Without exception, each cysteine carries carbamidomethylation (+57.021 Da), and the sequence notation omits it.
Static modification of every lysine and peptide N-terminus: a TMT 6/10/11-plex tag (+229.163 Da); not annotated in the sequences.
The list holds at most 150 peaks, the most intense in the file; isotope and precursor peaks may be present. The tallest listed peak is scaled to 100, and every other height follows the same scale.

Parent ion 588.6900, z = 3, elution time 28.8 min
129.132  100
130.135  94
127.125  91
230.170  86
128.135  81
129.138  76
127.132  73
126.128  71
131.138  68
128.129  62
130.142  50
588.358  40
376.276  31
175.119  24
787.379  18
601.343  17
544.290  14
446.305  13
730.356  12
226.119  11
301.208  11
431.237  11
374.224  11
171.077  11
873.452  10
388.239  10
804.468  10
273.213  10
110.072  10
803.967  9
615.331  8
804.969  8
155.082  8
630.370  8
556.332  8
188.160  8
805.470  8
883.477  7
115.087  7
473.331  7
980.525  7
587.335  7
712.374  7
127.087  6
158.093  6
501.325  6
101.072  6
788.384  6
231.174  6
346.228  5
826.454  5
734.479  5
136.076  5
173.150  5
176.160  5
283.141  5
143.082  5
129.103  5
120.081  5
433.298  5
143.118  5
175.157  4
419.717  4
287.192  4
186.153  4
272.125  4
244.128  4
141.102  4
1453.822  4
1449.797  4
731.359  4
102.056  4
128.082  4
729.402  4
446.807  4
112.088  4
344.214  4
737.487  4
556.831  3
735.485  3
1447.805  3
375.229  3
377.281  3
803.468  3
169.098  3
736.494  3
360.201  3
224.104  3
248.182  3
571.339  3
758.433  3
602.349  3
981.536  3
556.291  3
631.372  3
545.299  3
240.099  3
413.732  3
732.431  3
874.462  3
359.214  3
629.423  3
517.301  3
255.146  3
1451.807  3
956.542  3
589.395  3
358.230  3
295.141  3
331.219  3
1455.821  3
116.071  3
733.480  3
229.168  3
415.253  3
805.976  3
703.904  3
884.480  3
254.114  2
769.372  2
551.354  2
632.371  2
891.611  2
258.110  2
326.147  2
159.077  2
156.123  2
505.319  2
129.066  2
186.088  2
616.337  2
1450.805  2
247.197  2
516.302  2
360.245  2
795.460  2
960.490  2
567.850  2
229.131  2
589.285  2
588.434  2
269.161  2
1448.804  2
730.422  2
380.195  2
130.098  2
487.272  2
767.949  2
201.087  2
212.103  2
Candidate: ASLEQDSAKK, 99%
Modifications: only the fixed ones
Molecular formula: C68[13C]12H137N16[15N]3O24
Calculated monoisotopic mass: 1763.0397 Da
Mass error: +4.8 ppm
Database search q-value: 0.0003
Protein match: Early endosome antigen 1 (Eea1, Q8BL66)
Protein positions: 1085-1094
Species: Mus musculus
Peak labels:
101.07,imm. Q
102.06,imm. E
126.13,reporter ion
127.13,reporter ion
127.13,reporter ion
128.13,reporter ion
128.14,reporter ion
129.13,reporter ion
129.14,reporter ion
130.14,reporter ion
130.14,reporter ion
131.14,reporter ion
230.17,intact tag
231.17,intact tag 13C
273.21,a1
301.21,b1
360.25,a2
376.28,y1
377.28,y1 13C
388.24,b2
446.31,y4^2+
446.81,y4^2+ 13C
473.33,a3
501.33,b3
567.85,y6^2+
630.37,b4
631.37,b4 13C
632.37,b4 13C2
732.43,y9^2+
758.43,b5
873.45,b6
874.46,b6 13C
891.61,y4
960.49,b7

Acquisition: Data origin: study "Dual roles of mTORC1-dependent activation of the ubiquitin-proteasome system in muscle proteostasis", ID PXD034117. This one is from Mus musculus. Sample conditions: material: skeletal muscle. Proteins were digested with trypsin. Measurements were performed with Q Exactive HF as the instrument.